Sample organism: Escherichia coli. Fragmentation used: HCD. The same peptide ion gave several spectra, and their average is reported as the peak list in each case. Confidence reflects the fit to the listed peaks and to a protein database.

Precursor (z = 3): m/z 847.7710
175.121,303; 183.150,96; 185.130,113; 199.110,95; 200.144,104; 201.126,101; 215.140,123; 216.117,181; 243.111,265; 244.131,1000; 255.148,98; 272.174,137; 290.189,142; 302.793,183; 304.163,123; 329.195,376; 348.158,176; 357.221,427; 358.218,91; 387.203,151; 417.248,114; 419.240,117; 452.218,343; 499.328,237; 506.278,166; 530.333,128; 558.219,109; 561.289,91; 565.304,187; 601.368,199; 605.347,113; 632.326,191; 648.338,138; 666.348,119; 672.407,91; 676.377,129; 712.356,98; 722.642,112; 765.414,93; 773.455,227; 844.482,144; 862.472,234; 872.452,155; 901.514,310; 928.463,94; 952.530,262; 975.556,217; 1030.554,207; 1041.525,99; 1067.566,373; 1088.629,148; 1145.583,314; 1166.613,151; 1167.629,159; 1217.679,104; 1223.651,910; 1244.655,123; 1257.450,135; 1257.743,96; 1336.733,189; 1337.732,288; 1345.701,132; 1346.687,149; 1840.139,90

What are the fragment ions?
internal-ATA (244.131) | internal-TAAI (357.221) | a2+ (329.195) | internal-PPAGE (452.218) | y11+ (1145.583) | y9+ (901.514) | y1+ (175.121) | y7+ (773.455) | y10+ (1030.554) | y5+ (601.368) | b5+ (632.326) | internal-PPAGEI (565.304) | a1+ (216.117) | y13+ iso1 (1346.687) | y8+ (844.482) | y13+ (1345.701) | y4+ (530.333) | y2+ (304.163) | y12+ (1244.655) | y3+ (417.248) | b4+ (561.289) | y6+ (672.407) | internal-TAAI iso1 (358.218)

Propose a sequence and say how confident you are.
[+57.0215]-WIFGAPPAGEITVDEGATAAILER
Confidence in the match: 0.99

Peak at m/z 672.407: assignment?
What appears at m/z 672.407 is y6+, namely the last 6 residues (AAILER), charge 1+.

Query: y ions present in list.
y1, y2, y3, y4, y5, y6, y7, y8, y9, y10, y11, y12 and y13.

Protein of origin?
Glutamate 5-kinase (proB, P0A7B5), residues 268 to 291.